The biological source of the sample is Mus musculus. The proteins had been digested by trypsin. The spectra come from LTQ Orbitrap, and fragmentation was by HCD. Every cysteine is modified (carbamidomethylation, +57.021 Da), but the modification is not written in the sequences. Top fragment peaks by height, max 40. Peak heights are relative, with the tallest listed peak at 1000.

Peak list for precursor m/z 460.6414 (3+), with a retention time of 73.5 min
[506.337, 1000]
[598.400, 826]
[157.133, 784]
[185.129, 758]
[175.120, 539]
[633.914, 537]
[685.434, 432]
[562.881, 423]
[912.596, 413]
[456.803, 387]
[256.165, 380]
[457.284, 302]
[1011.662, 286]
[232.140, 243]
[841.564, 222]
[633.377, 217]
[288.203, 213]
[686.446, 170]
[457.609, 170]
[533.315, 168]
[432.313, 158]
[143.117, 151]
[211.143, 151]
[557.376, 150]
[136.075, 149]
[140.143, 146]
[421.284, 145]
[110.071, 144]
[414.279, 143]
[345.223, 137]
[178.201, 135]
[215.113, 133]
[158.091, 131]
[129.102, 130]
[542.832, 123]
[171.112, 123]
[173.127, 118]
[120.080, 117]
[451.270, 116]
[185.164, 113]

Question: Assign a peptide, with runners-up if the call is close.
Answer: LAAIVAK(me2)QVLLGR [fairly confident, 90%]

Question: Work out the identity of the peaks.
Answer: 175.120 (y1 +R), 232.140 (y2 +G), 345.223 (y3 +L), 557.376 (y5 +VL), 685.434 (y6 +Q), 841.564 (y7 +K(me2)), 421.284 (y7²⁺), 912.596 (y8 +A), 456.803 (y8²⁺), 1011.662 (y9 +V), 506.337 (y9²⁺), 562.881 (y10²⁺ +I), 598.400 (y11²⁺ +A), 633.914 (y12²⁺ +A), 185.129 (b2 +LA), 256.165 (b3 +A), 158.091 (y1-NH3), 215.113 (y2-NH3), 157.133 (a2), 143.117 (VA-CO internal), 171.112 (VA internal)

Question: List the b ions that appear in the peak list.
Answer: b2 and b3.

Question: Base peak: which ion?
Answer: m/z 506.337 is y9²⁺: the last 9 residues (VAKQVLLGR), charge 2+.